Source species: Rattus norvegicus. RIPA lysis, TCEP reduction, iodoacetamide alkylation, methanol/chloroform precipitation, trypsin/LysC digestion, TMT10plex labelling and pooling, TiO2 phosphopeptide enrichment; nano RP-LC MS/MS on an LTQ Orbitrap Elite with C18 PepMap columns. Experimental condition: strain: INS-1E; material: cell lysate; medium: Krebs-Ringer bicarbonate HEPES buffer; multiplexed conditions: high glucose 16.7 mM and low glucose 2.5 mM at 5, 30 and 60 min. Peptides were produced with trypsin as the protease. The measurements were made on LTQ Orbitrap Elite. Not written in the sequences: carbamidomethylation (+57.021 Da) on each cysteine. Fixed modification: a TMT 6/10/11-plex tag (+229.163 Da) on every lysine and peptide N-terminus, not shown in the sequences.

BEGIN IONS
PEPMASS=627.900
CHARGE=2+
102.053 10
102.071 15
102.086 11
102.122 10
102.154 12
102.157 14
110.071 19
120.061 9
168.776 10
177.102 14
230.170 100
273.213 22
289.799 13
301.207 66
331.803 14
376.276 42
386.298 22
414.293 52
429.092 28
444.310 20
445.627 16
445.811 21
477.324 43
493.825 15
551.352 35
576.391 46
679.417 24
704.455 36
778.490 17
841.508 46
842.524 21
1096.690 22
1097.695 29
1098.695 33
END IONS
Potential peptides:
1. ALNLHTK	moderate, 70%
2. ALQSHLK	very weak, 15%
Peaks accounted for for the first candidate: 110.071 is imm. H | 230.170 is intact tag | 273.213 is a1 | 301.207 is b1 | 376.276 is y1 | 386.298 is a2 | 414.293 is b2 | 477.324 is y2 | 778.490 is b5 | 841.508 is y5